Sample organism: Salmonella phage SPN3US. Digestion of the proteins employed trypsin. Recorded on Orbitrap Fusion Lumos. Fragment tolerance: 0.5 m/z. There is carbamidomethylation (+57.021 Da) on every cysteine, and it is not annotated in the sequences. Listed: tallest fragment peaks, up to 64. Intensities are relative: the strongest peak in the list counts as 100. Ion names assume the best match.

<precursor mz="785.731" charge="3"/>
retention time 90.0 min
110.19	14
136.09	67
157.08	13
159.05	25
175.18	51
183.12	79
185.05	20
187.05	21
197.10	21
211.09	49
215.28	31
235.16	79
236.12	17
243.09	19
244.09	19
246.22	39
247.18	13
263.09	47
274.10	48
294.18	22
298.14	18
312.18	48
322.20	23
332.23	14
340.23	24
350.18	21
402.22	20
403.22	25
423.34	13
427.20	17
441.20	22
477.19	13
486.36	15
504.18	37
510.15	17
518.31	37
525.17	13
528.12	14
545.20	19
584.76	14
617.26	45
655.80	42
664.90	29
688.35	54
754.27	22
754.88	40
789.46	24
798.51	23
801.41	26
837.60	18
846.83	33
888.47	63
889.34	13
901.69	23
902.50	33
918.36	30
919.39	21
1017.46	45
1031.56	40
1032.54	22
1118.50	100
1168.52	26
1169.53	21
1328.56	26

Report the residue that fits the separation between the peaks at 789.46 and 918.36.
Between the peaks lies a gap of 128.90, matching glutamate (E), for which the residue mass is 129.04.

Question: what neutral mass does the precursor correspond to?
That works out to 2354.171 Da: (m/z − 1.00728) × 3.

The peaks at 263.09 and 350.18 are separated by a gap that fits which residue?
gap=87.09; residue=serine (S); residue mass=87.03

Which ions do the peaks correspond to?
y1 +R at 175.18, y4 +EQL at 545.20, y6 +ML at 789.46, y7 +E at 918.36, y8 +I at 1031.56, y9 +H at 1168.52, y9++ at 584.76, y12++ +PLE at 754.88, y14++ +PS at 846.83, b2 +YV at 263.09, b3 +S at 350.18, y1-H2O at 157.08, y14-H2O++ at 837.60, a2 at 235.16, a3 at 322.20, Imm-H at 110.19, Imm-Y at 136.09, Imm-W at 159.05, y7 isotope at 919.39, y8 isotope at 1032.54, y9 isotope at 1169.53

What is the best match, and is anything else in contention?
* YVSWQPSPLEHIEMLEQLR, probability 99%

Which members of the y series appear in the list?
y1, y4, y6, y7, y8, y9, y12 and y14.

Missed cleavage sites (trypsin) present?
There are none.